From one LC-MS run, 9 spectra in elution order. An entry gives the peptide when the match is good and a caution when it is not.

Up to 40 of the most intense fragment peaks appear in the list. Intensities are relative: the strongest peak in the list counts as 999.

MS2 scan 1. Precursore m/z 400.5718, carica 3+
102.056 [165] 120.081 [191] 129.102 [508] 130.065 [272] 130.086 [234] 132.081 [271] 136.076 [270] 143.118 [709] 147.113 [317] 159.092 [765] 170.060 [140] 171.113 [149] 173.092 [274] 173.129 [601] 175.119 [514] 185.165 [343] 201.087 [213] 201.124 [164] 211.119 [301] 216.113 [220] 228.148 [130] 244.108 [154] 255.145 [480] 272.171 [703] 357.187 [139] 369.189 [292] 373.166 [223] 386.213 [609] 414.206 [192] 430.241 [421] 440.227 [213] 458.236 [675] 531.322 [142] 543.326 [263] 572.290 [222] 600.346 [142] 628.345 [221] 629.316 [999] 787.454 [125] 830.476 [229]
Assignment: LVAEDGKNILK, probability 60%
Assigned peaks:
102.056 [165] [E immonium] 120.081 [191] [?] 129.102 [508] [y1-H2O] 130.065 [272] [?] 130.086 [234] [y1-NH3] 132.081 [271] [?] 136.076 [270] [?] 143.118 [709] [?] 147.113 [317] [y1] 159.092 [765] [?] 170.060 [140] [?] 171.113 [149] [?] 173.092 [274] [?] 173.129 [601] [?] 175.119 [514] [?] 185.165 [343] [a2] 201.087 [213] [?] 201.124 [164] [?] 211.119 [301] [?] 216.113 [220] [?] 228.148 [130] [?] 244.108 [154] [?] 255.145 [480] [?] 272.171 [703] [?] 357.187 [139] [?] 369.189 [292] [?] 373.166 [223] [?] 386.213 [609] [?] 414.206 [192] [?] 430.241 [421] [?] 440.227 [213] [?] 458.236 [675] [?] 531.322 [142] [?] 543.326 [263] [?] 572.290 [222] [?] 600.346 [142] [?] 628.345 [221] [?] 629.316 [999] [?] 787.454 [125] [y7] 830.476 [229] [?]
Apparently also in the isolation window: ARETIGWNPR (3+), giving y1 175.119, y2 272.171, b3 357.187, y3 386.213, b4 458.236, y4 572.290, b6 628.345, y5 629.316

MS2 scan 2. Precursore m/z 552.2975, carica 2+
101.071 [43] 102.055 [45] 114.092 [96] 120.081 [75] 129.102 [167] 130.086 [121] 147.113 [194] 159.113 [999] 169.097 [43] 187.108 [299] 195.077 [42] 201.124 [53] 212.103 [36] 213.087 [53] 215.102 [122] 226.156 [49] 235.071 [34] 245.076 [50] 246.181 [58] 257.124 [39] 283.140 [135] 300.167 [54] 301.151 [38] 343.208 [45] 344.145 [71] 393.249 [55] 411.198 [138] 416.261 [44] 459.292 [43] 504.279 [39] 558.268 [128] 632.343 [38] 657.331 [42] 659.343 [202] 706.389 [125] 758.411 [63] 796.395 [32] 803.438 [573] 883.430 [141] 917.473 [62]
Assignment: SVNPGQQFVK, probability 99%
Intensity explained: 72%
Cleavages seen: 6 of 9
Order taken from the database: S1-V2, G5-Q7
Assigned peaks:
101.071 [43] [Q immonium] 102.055 [45] [?] 114.092 [96] [?] 120.081 [75] [F immonium] 129.102 [167] [y1-H2O] 130.086 [121] [y1-NH3] 147.113 [194] [y1] 159.113 [999] [a2] 169.097 [43] [b2-H2O] 187.108 [299] [b2] 195.077 [42] [?] 201.124 [53] [?] 212.103 [36] [int(NP)] 213.087 [53] [?] 215.102 [122] [?] 226.156 [49] [?] 235.071 [34] [?] 245.076 [50] [?] 246.181 [58] [y2] 257.124 [39] [int(QQ)] 283.140 [135] [b3-H2O] 300.167 [54] [?] 301.151 [38] [b3] 343.208 [45] [?] 344.145 [71] [?] 393.249 [55] [y3] 411.198 [138] [int(PGQQ)] 416.261 [44] [?] 459.292 [43] [?] 504.279 [39] [y4-NH3] 558.268 [128] [int(PGQQF)] 632.343 [38] [y5-NH3] 657.331 [42] [int(PGQQFV)] 659.343 [202] [?] 706.389 [125] [y6] 758.411 [63] [?] 796.395 [32] [?] 803.438 [573] [y7] 883.430 [141] [?] 917.473 [62] [?]

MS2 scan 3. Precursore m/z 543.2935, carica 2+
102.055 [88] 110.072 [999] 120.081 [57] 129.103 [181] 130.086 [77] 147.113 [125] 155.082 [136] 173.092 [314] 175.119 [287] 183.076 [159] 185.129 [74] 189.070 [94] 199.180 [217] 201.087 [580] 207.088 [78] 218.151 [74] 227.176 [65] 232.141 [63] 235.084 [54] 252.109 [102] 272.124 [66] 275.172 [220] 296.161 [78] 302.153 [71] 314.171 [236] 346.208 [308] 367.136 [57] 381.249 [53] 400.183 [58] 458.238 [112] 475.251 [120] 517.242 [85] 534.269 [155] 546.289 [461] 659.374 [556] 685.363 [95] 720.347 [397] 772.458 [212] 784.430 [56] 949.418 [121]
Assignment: MGLVQVPEGR, probability 90%
Intensity explained: 12%
Cleavages seen: 6 of 9
Order taken from the database: M1-G2, Q5-V6, P7-E8
Assigned peaks:
102.055 [88] [E immonium] 110.072 [999] [?] 120.081 [57] [?] 129.103 [181] [?] 130.086 [77] [?] 147.113 [125] [?] 155.082 [136] [?] 173.092 [314] [?] 175.119 [287] [y1] 183.076 [159] [?] 185.129 [74] [?] 189.070 [94] [b2] 199.180 [217] [?] 201.087 [580] [?] 207.088 [78] [?] 218.151 [74] [?] 227.176 [65] [?] 232.141 [63] [y2] 235.084 [54] [?] 252.109 [102] [?] 272.124 [66] [?] 275.172 [220] [?] 296.161 [78] [?] 302.153 [71] [b3] 314.171 [236] [?] 346.208 [308] [?] 367.136 [57] [?] 381.249 [53] [?] 400.183 [58] [?] 458.238 [112] [y4] 475.251 [120] [?] 517.242 [85] [?] 534.269 [155] [?] 546.289 [461] [?] 659.374 [556] [?] 685.363 [95] [y6] 720.347 [397] [?] 772.458 [212] [?] 784.430 [56] [y7] 949.418 [121] [?]
Apparently also in the isolation window: EALIIAEAGAK (2+), giving y1 147.113, b2 201.087, y2 218.151, y3 275.172, b3 314.171, y4 346.208, y5 475.251, y6 546.289, y7 659.374, y8 772.458

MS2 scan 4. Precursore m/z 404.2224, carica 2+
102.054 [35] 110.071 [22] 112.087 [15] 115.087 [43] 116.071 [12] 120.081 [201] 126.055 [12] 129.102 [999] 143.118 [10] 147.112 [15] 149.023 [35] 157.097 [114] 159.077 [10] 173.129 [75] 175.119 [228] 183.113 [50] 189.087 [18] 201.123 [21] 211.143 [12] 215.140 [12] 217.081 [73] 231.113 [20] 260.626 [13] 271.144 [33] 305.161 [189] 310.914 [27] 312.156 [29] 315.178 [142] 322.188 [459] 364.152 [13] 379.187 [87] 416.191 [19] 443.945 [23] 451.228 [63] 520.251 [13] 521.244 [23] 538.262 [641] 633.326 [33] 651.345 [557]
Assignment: GVLSEFR, probability 99%
Intensity explained: 86%
Cleavages seen: 5 of 6
Order taken from the database: G1-V2
Assigned peaks:
102.054 [35] [E immonium] 110.071 [22] [?] 112.087 [15] [R-NH3 immonium] 115.087 [43] [?] 116.071 [12] [?] 120.081 [201] [F immonium] 126.055 [12] [?] 129.102 [999] [a2] 143.118 [10] [?] 147.112 [15] [?] 149.023 [35] [?] 157.097 [114] [b2] 159.077 [10] [?] 173.129 [75] [int(LS-CO)] 175.119 [228] [y1] 183.113 [50] [int(LS-H2O)] 189.087 [18] [int(SE-CO)] 201.123 [21] [int(LS)] 211.143 [12] [?] 215.140 [12] [?] 217.081 [73] [int(SE)] 231.113 [20] [?] 260.626 [13] [?] 271.144 [33] [?] 305.161 [189] [y2-NH3] 310.914 [27] [?] 312.156 [29] [?] 315.178 [142] [?] 322.188 [459] [y2] 364.152 [13] [int(SEF)] 379.187 [87] [?] 416.191 [19] [?] 443.945 [23] [?] 451.228 [63] [y3] 520.251 [13] [y4-H2O] 521.244 [23] [?] 538.262 [641] [y4] 633.326 [33] [b6] 651.345 [557] [y5]

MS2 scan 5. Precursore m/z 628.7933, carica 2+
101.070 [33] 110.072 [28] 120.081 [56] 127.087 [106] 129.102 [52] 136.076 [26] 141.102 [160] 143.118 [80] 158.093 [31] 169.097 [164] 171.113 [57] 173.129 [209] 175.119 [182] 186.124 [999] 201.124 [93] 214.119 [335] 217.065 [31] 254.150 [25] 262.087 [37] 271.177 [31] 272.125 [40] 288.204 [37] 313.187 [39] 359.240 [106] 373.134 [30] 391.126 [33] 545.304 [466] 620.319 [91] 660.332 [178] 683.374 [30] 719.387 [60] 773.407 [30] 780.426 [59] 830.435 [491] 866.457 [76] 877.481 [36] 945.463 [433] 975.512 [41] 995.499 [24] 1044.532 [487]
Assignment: M[Oxidation]NEFVTLC[Carbamidomethyl]AR, probability 90%
Intensity explained: 11%
Cleavages seen: 5 of 9
Order taken from the database: M1-N2, T6-A9
Assigned peaks:
101.070 [33] [?] 110.072 [28] [?] 120.081 [56] [F immonium] 127.087 [106] [?] 129.102 [52] [?] 136.076 [26] [?] 141.102 [160] [?] 143.118 [80] [?] 158.093 [31] [y1-NH3] 169.097 [164] [?] 171.113 [57] [?] 173.129 [209] [?] 175.119 [182] [y1] 186.124 [999] [?] 201.124 [93] [?] 214.119 [335] [?] 217.065 [31] [?] 254.150 [25] [?] 262.087 [37] [b2] 271.177 [31] [?] 272.125 [40] [?] 288.204 [37] [?] 313.187 [39] [?] 359.240 [106] [?] 373.134 [30] [?] 391.126 [33] [b3] 545.304 [466] [?] 620.319 [91] [y5] 660.332 [178] [?] 683.374 [30] [?] 719.387 [60] [y6] 773.407 [30] [?] 780.426 [59] [?] 830.435 [491] [?] 866.457 [76] [y7] 877.481 [36] [?] 945.463 [433] [?] 975.512 [41] [?] 995.499 [24] [y8] 1044.532 [487] [?]
Apparently also in the isolation window: NVVDGIDGEAIR (2+), giving b2 214.119, y2 288.204, b3 313.187, y3 359.240, y5 545.304, y6 660.332, y8 830.435, y9 945.463, y10 1044.532

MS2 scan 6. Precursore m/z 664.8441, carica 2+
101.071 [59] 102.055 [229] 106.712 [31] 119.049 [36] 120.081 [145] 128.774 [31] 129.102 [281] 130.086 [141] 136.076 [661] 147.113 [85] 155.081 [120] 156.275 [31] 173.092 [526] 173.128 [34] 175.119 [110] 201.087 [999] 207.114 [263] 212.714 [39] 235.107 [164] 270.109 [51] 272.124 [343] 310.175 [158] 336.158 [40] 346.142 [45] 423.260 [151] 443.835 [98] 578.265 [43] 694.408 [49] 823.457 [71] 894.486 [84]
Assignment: AEAYAEASLLYK, probability 99%
Intensity explained: 82%
Cleavages seen: 8 of 11
Order taken from the database: A1-E2, A7-L9
Assigned peaks:
101.071 [59] [?] 102.055 [229] [E immonium] 106.712 [31] [?] 119.049 [36] [?] 120.081 [145] [?] 128.774 [31] [?] 129.102 [281] [y1-H2O] 130.086 [141] [y1-NH3] 136.076 [661] [Y immonium] 147.113 [85] [y1] 155.081 [120] [?] 156.275 [31] [?] 173.092 [526] [a2] 173.128 [34] [?] 175.119 [110] [?] 201.087 [999] [b2] 207.114 [263] [int(AY-CO)] 212.714 [39] [?] 235.107 [164] [int(AY)] 270.109 [51] [?] 272.124 [343] [b3] 310.175 [158] [y2] 336.158 [40] [?] 346.142 [45] [?] 423.260 [151] [y3] 443.835 [98] [?] 578.265 [43] [?] 694.408 [49] [y6] 823.457 [71] [y7] 894.486 [84] [y8]

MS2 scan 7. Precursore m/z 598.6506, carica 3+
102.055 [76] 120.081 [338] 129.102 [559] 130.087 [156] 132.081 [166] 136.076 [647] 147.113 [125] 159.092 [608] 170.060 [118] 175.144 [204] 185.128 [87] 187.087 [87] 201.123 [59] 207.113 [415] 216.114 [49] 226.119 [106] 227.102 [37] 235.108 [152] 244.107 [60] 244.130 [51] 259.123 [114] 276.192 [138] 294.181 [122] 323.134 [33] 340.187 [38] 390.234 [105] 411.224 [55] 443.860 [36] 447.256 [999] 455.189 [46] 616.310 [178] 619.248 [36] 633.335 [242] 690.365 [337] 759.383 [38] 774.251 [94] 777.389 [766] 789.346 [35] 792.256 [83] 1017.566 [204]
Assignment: AYLADDKPELALAEFK, probability 90%
Intensity explained: 47%
Cleavages seen: 4 of 15
Order taken from the database: A1-Y2, L3-K7, P8-E14
Assigned peaks:
102.055 [76] [E immonium] 120.081 [338] [F immonium] 129.102 [559] [y1-H2O] 130.087 [156] [y1-NH3] 132.081 [166] [?] 136.076 [647] [Y immonium] 147.113 [125] [y1] 159.092 [608] [?] 170.060 [118] [?] 175.144 [204] [?] 185.128 [87] [?] 187.087 [87] [?] 201.123 [59] [?] 207.113 [415] [a2] 216.114 [49] [?] 226.119 [106] [?] 227.102 [37] [?] 235.108 [152] [b2] 244.107 [60] [?] 244.130 [51] [?] 259.123 [114] [?] 276.192 [138] [?] 294.181 [122] [y2] 323.134 [33] [?] 340.187 [38] [int(PEL)] 390.234 [105] [?] 411.224 [55] [int(PELA)] 443.860 [36] [?] 447.256 [999] [?] 455.189 [46] [?] 616.310 [178] [?] 619.248 [36] [?] 633.335 [242] [?] 690.365 [337] [?] 759.383 [38] [?] 774.251 [94] [?] 777.389 [766] [b7] 789.346 [35] [?] 792.256 [83] [?] 1017.566 [204] [y9]

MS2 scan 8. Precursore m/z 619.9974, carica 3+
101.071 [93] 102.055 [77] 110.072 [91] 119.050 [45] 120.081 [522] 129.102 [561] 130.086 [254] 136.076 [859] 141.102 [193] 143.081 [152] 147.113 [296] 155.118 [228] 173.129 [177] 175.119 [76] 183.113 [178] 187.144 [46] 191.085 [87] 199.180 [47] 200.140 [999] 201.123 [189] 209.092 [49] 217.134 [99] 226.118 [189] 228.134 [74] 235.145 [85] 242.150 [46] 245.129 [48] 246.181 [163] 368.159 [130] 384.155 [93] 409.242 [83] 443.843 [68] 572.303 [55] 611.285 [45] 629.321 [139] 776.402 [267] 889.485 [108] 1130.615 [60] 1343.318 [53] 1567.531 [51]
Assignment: NIEENKGALIFGYYVK, probability 99%
Intensity explained: 68%
Cleavages seen: 9 of 15
Order taken from the database: N1-I2, E3-K6, G7-L9
Assigned peaks:
101.071 [93] [?] 102.055 [77] [E immonium] 110.072 [91] [?] 119.050 [45] [?] 120.081 [522] [F immonium] 129.102 [561] [y1-H2O] 130.086 [254] [y1-NH3] 136.076 [859] [Y immonium] 141.102 [193] [?] 143.081 [152] [?] 147.113 [296] [y1] 155.118 [228] [?] 173.129 [177] [?] 175.119 [76] [?] 183.113 [178] [?] 187.144 [46] [?] 191.085 [87] [?] 199.180 [47] [?] 200.140 [999] [a2] 201.123 [189] [?] 209.092 [49] [?] 217.134 [99] [?] 226.118 [189] [?] 228.134 [74] [b2] 235.145 [85] [?] 242.150 [46] [int(GAL)] 245.129 [48] [?] 246.181 [163] [y2] 368.159 [130] [int(FGY)] 384.155 [93] [int(GYY)] 409.242 [83] [y3] 443.843 [68] [?] 572.303 [55] [y4] 611.285 [45] [?] 629.321 [139] [y5] 776.402 [267] [y6] 889.485 [108] [y7] 1130.615 [60] [y10] 1343.318 [53] [?] 1567.531 [51] [?]

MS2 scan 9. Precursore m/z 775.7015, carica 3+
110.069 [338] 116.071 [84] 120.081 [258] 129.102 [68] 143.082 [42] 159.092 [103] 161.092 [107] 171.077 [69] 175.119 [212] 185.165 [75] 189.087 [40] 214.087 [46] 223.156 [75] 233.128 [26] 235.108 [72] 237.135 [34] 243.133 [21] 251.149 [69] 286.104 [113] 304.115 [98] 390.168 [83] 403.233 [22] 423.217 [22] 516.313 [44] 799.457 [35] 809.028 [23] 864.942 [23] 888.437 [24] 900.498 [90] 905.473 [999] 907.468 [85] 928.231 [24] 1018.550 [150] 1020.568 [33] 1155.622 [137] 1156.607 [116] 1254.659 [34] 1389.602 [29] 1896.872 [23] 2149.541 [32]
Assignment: TSDFM[Oxidation]TADWVHIPYEILDR, probability 90%
Intensity explained: 76%
Cleavages seen: 8 of 18
Order taken from the database: T1-S2, F4-V10, P13-E15, L17-D18
Assigned peaks:
110.069 [338] [H immonium] 116.071 [84] [?] 120.081 [258] [F immonium] 129.102 [68] [?] 143.082 [42] [?] 159.092 [103] [W immonium] 161.092 [107] [a2] 171.077 [69] [b2-H2O] 175.119 [212] [y1] 185.165 [75] [?] 189.087 [40] [b2] 214.087 [46] [?] 223.156 [75] [int(HI-CO)] 233.128 [26] [?] 235.108 [72] [?] 237.135 [34] [int(VH)] 243.133 [21] [int(EI)] 251.149 [69] [int(HI)] 286.104 [113] [b3-H2O] 304.115 [98] [b3] 390.168 [83] [int(PYE)] 403.233 [22] [y3] 423.217 [22] [int(WVH)] 516.313 [44] [y4] 799.457 [35] [?] 809.028 [23] [?] 864.942 [23] [?] 888.437 [24] [y7-NH3] 900.498 [90] [?] 905.473 [999] [y7] 907.468 [85] [?] 928.231 [24] [?] 1018.550 [150] [y8] 1020.568 [33] [?] 1155.622 [137] [y9] 1156.607 [116] [?] 1254.659 [34] [?] 1389.602 [29] [?] 1896.872 [23] [?] 2149.541 [32] [?]

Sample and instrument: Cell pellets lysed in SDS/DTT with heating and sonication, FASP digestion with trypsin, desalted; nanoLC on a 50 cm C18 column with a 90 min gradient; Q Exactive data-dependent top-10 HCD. The peptides result from digestion with trypsin. Analysis was carried out on Q Exactive.